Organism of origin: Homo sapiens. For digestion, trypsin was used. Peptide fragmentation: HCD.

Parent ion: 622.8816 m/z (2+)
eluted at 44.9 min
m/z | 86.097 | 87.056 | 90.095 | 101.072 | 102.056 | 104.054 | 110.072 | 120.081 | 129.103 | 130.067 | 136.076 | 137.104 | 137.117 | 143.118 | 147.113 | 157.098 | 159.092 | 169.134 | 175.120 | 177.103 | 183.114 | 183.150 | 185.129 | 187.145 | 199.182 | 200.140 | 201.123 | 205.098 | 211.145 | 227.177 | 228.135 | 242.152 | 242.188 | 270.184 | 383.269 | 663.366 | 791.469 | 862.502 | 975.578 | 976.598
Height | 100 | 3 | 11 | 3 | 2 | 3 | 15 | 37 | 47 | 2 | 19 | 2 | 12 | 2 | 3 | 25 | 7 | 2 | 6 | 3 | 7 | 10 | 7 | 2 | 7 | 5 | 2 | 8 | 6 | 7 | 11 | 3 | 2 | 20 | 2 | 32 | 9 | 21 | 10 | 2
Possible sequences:
#1 (carb)-ILIAKPIMFR | 99%
Molecular formula: C59H101N15O12S
Share of listed intensity explained: 75%
Cleavages seen: 6 of 9
Protein match: Ras GTPase-activating protein-binding protein 2 (G3BP2, Q9UN86)
Species: Homo sapiens
Measured neutral mass: 1243.749 Da
Residues the ladder does not order: P6-F9
Fragment ions: 86.10 (imm L/I) | 104.05 (imm M) | 120.08 (imm F) | 129.10 (a1) | 157.10 (b1) | 175.12 (y1) | 183.15 (int(PI-28)) | 185.13 (int(IA)) | 199.18 (int(LI-28)) | 200.14 (int(AK)) | 211.15 (int(PI)) | 227.18 (int(LI)) | 242.19 (a2) | 270.18 (b2) | 383.27 (b3) | 663.37 (y5) | 791.47 (y6) | 862.50 (y7) | 975.58 (y8)